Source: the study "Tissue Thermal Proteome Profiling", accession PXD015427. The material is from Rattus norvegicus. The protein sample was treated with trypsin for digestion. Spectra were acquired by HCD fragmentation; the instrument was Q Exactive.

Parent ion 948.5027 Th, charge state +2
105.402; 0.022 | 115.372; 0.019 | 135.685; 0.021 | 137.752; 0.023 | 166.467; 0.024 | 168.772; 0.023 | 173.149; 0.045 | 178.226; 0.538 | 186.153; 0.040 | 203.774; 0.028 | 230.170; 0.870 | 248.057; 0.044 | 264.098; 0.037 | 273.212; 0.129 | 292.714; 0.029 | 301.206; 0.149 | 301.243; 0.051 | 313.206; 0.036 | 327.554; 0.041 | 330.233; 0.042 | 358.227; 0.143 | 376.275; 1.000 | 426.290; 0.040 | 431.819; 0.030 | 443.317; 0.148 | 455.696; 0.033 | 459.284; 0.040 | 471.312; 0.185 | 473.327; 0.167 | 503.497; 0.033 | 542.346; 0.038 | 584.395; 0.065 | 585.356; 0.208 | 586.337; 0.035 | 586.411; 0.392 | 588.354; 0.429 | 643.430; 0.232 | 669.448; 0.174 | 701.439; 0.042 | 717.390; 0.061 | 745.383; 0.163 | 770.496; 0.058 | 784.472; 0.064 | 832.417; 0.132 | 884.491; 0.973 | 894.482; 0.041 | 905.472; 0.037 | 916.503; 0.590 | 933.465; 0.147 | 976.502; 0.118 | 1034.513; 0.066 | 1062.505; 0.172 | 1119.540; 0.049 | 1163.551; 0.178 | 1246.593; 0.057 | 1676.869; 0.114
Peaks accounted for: 376.28 = y1, 586.41 = y3, 301.21 = b1, 358.23 = b2, 471.31 = b3, 585.36 = b4, 745.38 = b5, 832.42 = b6, 933.47 = b7, 1062.51 = b8, 1163.55 = b9, 669.45 = y4-CH4SO, 770.50 = y5-CH4SO, 1246.59 = b10-CH4SO, 273.21 = a1, 330.23 = a2, 443.32 = a3, 717.39 = a5, 905.47 = a7, 1034.51 = a8, 916.50 = precursor-CH4SO^2, 230.17 = tag ion
Candidates:
#1 (+229.16)-AGLNC(+57.02)STETM(+15.99)PIK(+229.16) (0.99)
PTMs: a TMT 6/10/11-plex tag on the N-terminus, carbamidomethylation on C5, oxidation on M10 and a TMT 6/10/11-plex tag on K13; Chemical formula: C74[13C]8H140N18[15N]2O26S2; Intensity explained: 59%; Cleavages seen: 11 of 12; Protein: Eukaryotic translation initiation factor 2 subunit 1 (Eif2s1, P68101); Position in protein: 214-226; Species: Rattus norvegicus; Measured neutral mass: 1894.991 Da; Stretches of unproven order: P11-I12